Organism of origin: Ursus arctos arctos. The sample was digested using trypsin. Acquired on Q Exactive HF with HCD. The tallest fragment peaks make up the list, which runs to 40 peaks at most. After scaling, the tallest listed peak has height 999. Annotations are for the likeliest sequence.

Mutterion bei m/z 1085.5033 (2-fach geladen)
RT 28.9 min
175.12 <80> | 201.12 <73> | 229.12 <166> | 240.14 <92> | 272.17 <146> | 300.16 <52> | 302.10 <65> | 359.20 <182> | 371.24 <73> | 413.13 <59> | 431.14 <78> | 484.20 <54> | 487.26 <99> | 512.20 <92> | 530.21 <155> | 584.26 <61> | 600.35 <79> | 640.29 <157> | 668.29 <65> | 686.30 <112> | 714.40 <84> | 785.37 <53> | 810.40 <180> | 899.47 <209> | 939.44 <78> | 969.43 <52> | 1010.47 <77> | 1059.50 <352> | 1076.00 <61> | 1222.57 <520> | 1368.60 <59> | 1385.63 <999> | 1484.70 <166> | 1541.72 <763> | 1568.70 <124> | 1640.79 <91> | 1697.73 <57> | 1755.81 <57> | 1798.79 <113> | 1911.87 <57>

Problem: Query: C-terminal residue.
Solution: Arginine, R.

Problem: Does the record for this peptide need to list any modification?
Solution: Yes, carbamidomethylation on C11.

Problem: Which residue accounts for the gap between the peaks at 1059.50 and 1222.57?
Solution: A difference of 163.07 is observed; it matches tyrosine (Y), residue mass 163.06.

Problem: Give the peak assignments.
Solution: {"175.12": "y1", "272.17": "y2", "359.20": "y3", "487.26": "y4", "600.35": "y5", "714.40": "y6", "899.47": "y8", "1059.50": "y9", "1222.57": "y10", "1385.63": "y11", "1484.70": "y12", "1541.72": "y13", "1640.79": "y14", "1755.81": "y15", "229.12": "b2", "300.16": "b3", "530.21": "b5", "686.30": "b7", "785.37": "b8", "1368.60": "y11-17", "512.20": "b5-18", "668.29": "b7-18", "201.12": "a2", "302.10": "internal ADD", "431.14": "internal EADD"}

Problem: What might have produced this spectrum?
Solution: VEADDVGVYYC[Carbamidomethyl]GQNLQSPR
Match probability: 0.99

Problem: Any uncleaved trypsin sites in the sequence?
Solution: None.